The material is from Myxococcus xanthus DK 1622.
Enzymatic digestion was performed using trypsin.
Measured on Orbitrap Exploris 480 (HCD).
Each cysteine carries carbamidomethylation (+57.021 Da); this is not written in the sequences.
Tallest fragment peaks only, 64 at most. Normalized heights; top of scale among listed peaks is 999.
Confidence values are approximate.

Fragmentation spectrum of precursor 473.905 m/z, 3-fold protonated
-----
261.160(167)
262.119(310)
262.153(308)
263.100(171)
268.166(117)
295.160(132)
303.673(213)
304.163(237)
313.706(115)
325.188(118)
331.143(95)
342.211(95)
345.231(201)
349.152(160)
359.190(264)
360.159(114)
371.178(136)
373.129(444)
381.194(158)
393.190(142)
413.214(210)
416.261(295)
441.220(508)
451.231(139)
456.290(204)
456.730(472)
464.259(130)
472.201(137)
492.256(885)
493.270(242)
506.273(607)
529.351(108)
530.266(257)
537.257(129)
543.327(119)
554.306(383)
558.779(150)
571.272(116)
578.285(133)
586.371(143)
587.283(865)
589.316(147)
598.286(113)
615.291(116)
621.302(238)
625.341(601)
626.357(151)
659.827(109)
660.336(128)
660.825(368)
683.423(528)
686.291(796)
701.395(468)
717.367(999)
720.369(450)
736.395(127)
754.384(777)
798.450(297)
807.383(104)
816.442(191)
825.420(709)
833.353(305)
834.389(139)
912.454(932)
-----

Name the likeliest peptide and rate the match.
VFGGFSAEALHER, secure, 99%

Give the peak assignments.
441.220 [y3 +HER] | 554.306 [y4 +L] | 625.341 [y5 +A] | 754.384 [y6 +E] | 825.420 [y7 +A] | 413.214 [y7(2+)] | 912.454 [y8 +S] | 456.730 [y8(2+)] | 530.266 [y9(2+) +F] | 587.283 [y11(2+) +GG] | 660.825 [y12(2+) +F] | 304.163 [b3 +VFG] | 558.779 [b11(2+)] | 578.285 [y11-H2O(2+)] | 262.119 [internal-FGG] | 349.152 [internal-GGFS] | 451.231 [internal-EALH]

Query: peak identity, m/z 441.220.
m/z 441.220 is identified as y3, representing the last 3 residues (HER), charge 1+.

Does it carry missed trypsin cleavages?
Missed cleavages: none.

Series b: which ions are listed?
b3 and b11.